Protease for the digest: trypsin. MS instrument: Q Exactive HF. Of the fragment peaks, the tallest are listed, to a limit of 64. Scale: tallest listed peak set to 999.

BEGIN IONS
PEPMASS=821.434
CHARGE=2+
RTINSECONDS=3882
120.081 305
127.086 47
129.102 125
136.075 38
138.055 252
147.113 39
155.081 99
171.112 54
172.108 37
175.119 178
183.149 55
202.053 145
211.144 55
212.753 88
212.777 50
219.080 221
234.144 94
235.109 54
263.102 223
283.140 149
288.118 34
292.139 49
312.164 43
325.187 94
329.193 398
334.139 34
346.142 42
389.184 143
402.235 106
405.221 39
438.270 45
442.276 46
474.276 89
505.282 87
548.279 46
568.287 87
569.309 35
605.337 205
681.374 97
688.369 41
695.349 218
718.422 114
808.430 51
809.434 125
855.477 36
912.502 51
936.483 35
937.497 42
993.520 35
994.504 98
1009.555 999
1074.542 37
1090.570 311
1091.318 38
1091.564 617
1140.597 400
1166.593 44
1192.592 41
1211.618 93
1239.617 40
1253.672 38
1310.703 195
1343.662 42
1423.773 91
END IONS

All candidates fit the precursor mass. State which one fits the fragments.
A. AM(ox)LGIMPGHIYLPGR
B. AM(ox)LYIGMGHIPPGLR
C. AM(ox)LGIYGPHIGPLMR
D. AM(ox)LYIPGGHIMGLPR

AM(ox)LGIMPGHIYLPGR, choice A. How many b and y ions does each candidate match? 15 for A, 5 for B, 7 for C and 6 for D.

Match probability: 99%
Labelled peaks: 1009.555 y9; 1140.597 y10; 329.193 y3; 219.080 b2; 605.337 y5; 1310.703 y12; 175.119 y1; 389.184 b4; 718.422 y6; 155.081 b2-CH4SO; 681.374 int. PGHIYL; 325.187 b4-CH4SO; 1423.773 y13; 505.282 y9^2; 568.287 int. PGHIY; 211.144 int. LP; 183.149 int. LP-CO; 171.112 int. LG; 912.502 y8; 292.139 int. PGH; 442.276 y4; 438.270 b5-CH4SO; 312.164 y3-NH3; 405.221 int. PGHI; 136.075 imm(Y); 1253.672 y11; 855.477 y7; 569.309 b6-CH4SO